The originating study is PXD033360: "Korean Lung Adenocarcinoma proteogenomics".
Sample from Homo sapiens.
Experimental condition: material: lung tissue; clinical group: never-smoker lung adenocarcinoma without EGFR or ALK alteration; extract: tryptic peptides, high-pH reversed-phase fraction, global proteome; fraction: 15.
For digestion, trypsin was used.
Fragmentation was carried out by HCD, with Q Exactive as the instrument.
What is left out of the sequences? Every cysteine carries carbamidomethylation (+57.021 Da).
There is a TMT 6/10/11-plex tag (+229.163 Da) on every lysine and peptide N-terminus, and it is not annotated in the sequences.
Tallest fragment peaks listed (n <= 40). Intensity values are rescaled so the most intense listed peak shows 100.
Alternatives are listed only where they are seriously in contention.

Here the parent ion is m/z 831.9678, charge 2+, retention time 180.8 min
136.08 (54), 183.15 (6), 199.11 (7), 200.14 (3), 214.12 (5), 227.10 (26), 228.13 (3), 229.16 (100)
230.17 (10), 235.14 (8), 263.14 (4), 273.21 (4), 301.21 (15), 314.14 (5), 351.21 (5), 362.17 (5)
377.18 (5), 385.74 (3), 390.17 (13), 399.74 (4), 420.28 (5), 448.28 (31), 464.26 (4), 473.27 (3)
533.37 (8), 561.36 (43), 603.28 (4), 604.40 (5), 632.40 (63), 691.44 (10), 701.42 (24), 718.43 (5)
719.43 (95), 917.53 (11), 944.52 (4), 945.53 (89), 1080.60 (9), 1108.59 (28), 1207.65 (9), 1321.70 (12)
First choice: AFLASPEYVNLPI, probability 99%
Chemical formula: C77[13C]4H124N15[15N]O21
Intensity explained: 95%
Cleavages seen: 10 of 12
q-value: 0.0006
From protein: Glutathione S-transferase P (GSTP1, P09211)
Residues: 192-204
Organism: Homo sapiens
Residues whose order the peaks leave open: P6-E7, P12-I13
Assigned peaks: 136.08 [Imm-Y] | 199.11 [internal-PE-CO] | 200.14 [internal-NL-CO] | 214.12 [internal-VN] | 227.10 [internal-PE] | 228.13 [internal-NL] | 229.16 [y(2)] | 230.17 [tag ion] | 235.14 [internal-YV-CO] | 263.14 [internal-YV] | 273.21 [a(1)] | 301.21 [b(1)] | 314.14 [internal-SPE] | 377.18 [internal-YVN] | 390.17 [internal-PEY] | 420.28 [a(2)] | 448.28 [b(2)] | 533.37 [a(3)] | 561.36 [b(3)] | 603.28 [internal-PEYVN] | 604.40 [a(4)] | 632.40 [b(4)] | 691.44 [a(5)] | 701.42 [b(5)-H2O] | 719.43 [b(5)] | 917.53 [a(7)] | 945.53 [b(7)] | 1080.60 [a(8)] | 1108.59 [b(8)] | 1207.65 [b(9)] | 1321.70 [b(10)]